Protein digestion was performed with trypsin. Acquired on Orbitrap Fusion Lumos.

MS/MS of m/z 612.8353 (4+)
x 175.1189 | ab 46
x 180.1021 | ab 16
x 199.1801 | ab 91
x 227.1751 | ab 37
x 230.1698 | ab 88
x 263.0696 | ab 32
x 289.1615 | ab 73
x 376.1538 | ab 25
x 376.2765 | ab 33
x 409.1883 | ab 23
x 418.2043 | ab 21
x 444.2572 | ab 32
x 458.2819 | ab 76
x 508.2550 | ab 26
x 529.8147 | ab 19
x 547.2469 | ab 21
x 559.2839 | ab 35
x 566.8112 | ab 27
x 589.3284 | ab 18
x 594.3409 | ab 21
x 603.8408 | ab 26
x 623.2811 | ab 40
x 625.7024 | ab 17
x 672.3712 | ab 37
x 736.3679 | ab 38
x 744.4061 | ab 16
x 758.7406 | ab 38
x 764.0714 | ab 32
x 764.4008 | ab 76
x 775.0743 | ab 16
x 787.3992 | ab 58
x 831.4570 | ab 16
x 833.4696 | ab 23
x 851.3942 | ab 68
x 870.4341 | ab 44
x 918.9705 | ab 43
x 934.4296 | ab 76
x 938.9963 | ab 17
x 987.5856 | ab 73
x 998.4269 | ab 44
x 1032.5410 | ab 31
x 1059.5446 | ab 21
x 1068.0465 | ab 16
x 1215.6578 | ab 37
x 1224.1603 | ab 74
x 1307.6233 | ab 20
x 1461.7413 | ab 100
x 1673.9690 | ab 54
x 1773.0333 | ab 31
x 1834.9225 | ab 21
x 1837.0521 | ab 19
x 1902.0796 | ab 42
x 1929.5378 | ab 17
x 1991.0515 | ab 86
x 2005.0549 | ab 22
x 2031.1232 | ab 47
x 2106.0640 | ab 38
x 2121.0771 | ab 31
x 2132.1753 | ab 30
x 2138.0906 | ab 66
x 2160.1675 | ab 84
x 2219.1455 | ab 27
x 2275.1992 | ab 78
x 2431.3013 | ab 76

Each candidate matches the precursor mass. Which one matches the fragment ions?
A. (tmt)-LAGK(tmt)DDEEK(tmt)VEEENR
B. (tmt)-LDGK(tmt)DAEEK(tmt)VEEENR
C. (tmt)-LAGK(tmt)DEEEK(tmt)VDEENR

B

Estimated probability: 99%
Ion assignments: 175.12 -> y1; 230.17 -> tag ion; 289.16 -> y2; 418.20 -> y3; 458.28 -> b2; 529.81 -> b6(2+); 547.25 -> y4; 566.81 -> y7(2+); 594.34 -> b7(2+); 758.74 -> b14(3+); 987.59 -> b5; 1461.74 -> y10; 1673.97 -> b9; 1773.03 -> b10; 1902.08 -> b11; 1991.05 -> y13; 2031.12 -> b12; 2106.06 -> y14; 2132.18 -> a13; 2160.17 -> b13